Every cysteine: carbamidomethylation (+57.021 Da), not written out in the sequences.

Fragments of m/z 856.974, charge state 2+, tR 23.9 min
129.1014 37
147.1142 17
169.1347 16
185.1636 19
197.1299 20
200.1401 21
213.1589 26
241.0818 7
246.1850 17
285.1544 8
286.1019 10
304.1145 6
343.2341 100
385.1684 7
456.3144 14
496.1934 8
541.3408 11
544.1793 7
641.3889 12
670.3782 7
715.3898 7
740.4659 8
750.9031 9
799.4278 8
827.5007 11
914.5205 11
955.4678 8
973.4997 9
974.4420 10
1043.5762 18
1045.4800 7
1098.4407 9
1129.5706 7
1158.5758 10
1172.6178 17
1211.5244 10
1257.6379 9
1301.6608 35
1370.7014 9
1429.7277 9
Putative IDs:
1) VLAKEEESSVGQIPVK | 99%
Modified residues: none | Calculated monoisotopic mass: 1711.9356 Da | Share of listed intensity explained: 87% | Protein: Semen coagulum protein (SVP200, A0A7M1IL81) | Species: Oryctolagus cuniculus | Observed mass: 1711.933 Da | Order not shown by the fragments: V1-L2
Peak annotations:
| m/z | ion |
|---|---|
| 129.1014 | y1-H2O |
| 147.1142 | y1 |
| 169.1347 | int PV-CO |
| 185.1636 | a2 |
| 197.1299 | int PV |
| 200.1401 | int AK |
| 213.1589 | b2 |
| 246.1850 | y2 |
| 285.1544 | int VGQ |
| 286.1019 | int ESS-H2O |
| 304.1145 | int ESS |
| 343.2341 | y3 |
| 456.3144 | y4 |
| 541.3408 | b5 |
| 641.3889 | y6 |
| 670.3782 | b6 |
| 715.3898 | y13(2+) |
| 740.4659 | y7 |
| 750.9031 | y14(2+) |
| 799.4278 | b7 |
| 827.5007 | y8 |
| 914.5205 | y9 |
| 955.4678 | b9-H2O |
| 973.4997 | b9 |
| 1043.5762 | y10 |
| 1129.5706 | b11 |
| 1172.6178 | y11 |
| 1257.6379 | b12 |
| 1301.6608 | y12 |
| 1370.7014 | b13 |
| 1429.7277 | y13 |

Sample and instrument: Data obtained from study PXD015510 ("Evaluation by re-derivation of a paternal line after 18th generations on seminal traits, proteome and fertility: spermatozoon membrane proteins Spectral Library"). The origin of the sample is Oryctolagus cuniculus cuniculus. The peptides come from proteins digested with trypsin. Spectra from TripleTOF 5600.